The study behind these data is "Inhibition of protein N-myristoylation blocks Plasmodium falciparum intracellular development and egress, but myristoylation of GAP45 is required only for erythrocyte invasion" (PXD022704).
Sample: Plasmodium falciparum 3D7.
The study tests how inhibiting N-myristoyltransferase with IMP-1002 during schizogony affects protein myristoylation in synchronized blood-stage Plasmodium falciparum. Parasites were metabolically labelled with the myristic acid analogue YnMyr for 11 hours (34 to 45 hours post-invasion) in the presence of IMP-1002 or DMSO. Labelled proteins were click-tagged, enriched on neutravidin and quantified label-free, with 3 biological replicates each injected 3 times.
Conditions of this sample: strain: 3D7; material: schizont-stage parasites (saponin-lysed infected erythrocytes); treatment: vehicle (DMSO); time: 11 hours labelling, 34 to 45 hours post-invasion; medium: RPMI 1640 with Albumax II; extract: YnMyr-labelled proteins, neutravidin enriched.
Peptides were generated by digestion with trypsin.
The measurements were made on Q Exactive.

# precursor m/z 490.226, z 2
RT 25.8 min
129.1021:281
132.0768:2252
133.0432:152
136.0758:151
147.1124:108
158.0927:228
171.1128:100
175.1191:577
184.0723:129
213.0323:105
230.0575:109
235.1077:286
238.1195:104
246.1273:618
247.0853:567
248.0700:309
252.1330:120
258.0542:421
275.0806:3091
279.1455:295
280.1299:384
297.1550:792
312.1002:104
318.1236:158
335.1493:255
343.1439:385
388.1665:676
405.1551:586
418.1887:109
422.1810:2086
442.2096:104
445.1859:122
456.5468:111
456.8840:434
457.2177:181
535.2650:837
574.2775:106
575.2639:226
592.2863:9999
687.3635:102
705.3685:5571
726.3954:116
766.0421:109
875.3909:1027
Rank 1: NC(cam)IGISC(cam)R (near certain, 99%)
Mods: carbamidomethylation on C2 and carbamidomethylation on C7
Chemical formula: C37H66N14O13S2
Calculated mass: 978.4375 Da
Organism: Plasmodium falciparum
Ion assignments:
175.12 y1
335.15 y2
422.18 y3
535.27 y4
592.29 y5
705.37 y6
275.08 b2
388.17 b3
445.19 b4
158.09 y1-NH3
318.12 y2-NH3
405.16 y3-NH3
574.28 y5-H2O
575.26 y5-NH3
687.36 y6-H2O
258.05 b2-NH3
247.09 a2
171.11 internal IG
230.06 internal SC(cam)-H2O
248.07 internal SC(cam)
133.04 imm C(cam)